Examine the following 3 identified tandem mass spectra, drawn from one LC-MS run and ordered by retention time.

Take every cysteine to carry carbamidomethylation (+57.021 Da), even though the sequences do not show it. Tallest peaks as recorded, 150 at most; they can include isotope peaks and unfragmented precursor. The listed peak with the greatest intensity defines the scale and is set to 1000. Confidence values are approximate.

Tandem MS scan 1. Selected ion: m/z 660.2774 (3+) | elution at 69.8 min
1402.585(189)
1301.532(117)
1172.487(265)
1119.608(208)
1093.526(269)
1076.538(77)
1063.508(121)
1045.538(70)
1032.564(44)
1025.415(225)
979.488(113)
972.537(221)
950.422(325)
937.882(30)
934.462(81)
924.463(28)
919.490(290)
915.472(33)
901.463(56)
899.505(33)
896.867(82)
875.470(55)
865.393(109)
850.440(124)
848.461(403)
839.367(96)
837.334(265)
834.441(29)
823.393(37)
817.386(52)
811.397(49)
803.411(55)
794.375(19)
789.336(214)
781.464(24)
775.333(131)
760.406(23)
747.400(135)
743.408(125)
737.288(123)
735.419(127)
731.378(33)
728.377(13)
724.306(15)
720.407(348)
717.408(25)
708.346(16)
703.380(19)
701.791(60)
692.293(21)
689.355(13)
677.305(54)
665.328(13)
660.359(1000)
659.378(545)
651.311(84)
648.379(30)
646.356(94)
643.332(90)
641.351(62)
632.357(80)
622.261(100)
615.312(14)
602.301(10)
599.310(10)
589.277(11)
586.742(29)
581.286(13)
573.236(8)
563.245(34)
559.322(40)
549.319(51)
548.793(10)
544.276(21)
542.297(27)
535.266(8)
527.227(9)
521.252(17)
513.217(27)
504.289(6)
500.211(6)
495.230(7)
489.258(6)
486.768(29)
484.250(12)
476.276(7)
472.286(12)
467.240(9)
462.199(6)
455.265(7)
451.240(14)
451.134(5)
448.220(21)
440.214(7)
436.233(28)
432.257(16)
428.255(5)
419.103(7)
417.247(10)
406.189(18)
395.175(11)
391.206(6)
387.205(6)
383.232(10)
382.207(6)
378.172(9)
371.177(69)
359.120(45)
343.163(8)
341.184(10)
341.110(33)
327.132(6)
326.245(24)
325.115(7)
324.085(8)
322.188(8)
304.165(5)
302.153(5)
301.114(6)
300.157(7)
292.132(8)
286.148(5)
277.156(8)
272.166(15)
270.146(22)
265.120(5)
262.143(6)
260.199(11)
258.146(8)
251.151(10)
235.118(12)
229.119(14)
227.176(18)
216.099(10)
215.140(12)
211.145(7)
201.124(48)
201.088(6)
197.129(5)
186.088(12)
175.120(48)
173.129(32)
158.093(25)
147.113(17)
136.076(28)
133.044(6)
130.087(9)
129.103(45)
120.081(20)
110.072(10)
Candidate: NADGAFTEFCKDSECAR isolated at M+1 (secure)
Modified residues: only the fixed ones
Protein: SAG-related sequence SRS14A (TGRH88_004290, A0A7J6KE06)
Ions assigned: 175.12 (y1) | 406.19 (y3) | 622.26 (y5) | 737.29 (y6) | 865.39 (y7) | 1025.42 (y8) | 513.22 (y8 2+) | 1172.49 (y9) | 586.74 (y9 2+) | 1301.53 (y10) | 1402.59 (y11) | 701.79 (y11 2+) | 775.33 (y12 2+) | 839.37 (y14 2+) | 896.87 (y15 2+) | 186.09 (b2) | 301.11 (b3) | 677.31 (b7) | 341.11 (b4-NH3) | 158.09 (a2) | 120.08 (imm(F)) | 133.04 (imm(C(cam)))

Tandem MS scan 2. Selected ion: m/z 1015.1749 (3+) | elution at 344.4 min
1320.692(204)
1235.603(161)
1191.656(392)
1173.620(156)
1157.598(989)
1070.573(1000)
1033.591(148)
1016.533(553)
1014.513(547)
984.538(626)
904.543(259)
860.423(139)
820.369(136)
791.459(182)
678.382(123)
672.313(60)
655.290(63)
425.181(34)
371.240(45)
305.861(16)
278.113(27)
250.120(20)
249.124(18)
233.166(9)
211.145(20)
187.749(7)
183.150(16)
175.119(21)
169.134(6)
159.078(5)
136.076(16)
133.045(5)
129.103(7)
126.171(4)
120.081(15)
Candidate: GHIGPVGFM[Oxidation]SFYDGIQEGTELLTTSTLR isolated at M+1 (probable)
Modified residues: oxidation on M9
Protein: WD domain, G-beta repeat-containing protein (BN1205_016990, B9Q5R6)
Ions assigned: 175.12 (y1) | 678.38 (y6) | 791.46 (y7) | 904.54 (y8) | 1033.59 (y9) | 1191.66 (y11) | 1320.69 (y12) | 371.24 (y3-H2O) | 120.08 (imm(F)) | 136.08 (imm(Y))

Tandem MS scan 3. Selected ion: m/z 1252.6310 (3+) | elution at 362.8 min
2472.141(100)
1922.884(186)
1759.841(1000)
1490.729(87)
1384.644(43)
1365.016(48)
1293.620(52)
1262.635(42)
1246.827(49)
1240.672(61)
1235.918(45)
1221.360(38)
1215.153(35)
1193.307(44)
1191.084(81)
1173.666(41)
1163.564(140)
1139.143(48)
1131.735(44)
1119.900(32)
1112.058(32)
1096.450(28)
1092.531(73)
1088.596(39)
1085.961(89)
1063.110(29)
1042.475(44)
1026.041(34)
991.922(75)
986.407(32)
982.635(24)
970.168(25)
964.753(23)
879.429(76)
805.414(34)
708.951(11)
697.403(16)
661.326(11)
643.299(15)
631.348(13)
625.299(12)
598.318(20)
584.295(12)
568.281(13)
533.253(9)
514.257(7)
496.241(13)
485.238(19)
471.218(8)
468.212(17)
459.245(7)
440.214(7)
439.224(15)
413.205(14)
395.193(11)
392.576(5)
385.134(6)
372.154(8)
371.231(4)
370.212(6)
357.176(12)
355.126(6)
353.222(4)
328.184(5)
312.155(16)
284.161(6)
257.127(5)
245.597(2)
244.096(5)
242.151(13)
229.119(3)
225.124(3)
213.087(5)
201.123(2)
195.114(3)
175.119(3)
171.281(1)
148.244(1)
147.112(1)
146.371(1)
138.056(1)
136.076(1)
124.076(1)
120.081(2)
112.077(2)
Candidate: LQQDLVSAVPDVTTFFAYPGDDIVAGTEGAFAHFR isolated at M+1 (probable)
Modified residues: none
Ions assigned: 175.12 (y1) | 459.25 (y3) | 805.41 (y7) | 1092.53 (y10) | 1163.56 (y11) | 1262.64 (y12) | 1490.73 (y14) | 1759.84 (y17) | 1922.88 (y18) | 242.15 (b2) | 370.21 (b3) | 485.24 (b4) | 598.32 (b5) | 2472.14 (y23-H2O) | 225.12 (b2-NH3) | 468.21 (b4-NH3) | 201.12 (internal VT) | 213.09 (internal PD) | 229.12 (internal DL) | 244.10 (internal QD) | 257.13 (internal QQ) | 312.16 (internal VPD) | 357.18 (internal QDL) | 371.23 (internal LVSA) | 372.15 (internal QQD) | 413.21 (internal PDVT) | 661.33 (internal PDVTTF) | 120.08 (imm(F)) | 136.08 (imm(Y))

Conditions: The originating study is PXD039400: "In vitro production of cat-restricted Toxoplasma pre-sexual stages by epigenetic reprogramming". The study's record names Homo sapiens and Toxoplasma gondii RH. The study tests whether the transcription factors AP2XII-1 and AP2XI-2 repress merozoite genes in Toxoplasma tachyzoites. Human fibroblasts were infected with an RH strain in which both factors carry auxin-inducible degrons. The cells were treated with indole-3-acetic acid for 24, 32 or 48 h or mock-treated, and whole-proteome changes were measured in three biological replicates per condition. Conditions of this sample: strain: RH AP2XII-1 mAID / AP2XI-2 mAID; material: infected human foreskin fibroblast cells; genotype: AP2XII-1 and AP2XI-2 conditional double knockdown (auxin-inducible degron); treatment: indole-3-acetic acid (AP2 depletion); time: 48 h; medium: DMEM with 10% fetal bovine serum. Proteins were subjected to digestion with trypsin. Measured on Q Exactive HF.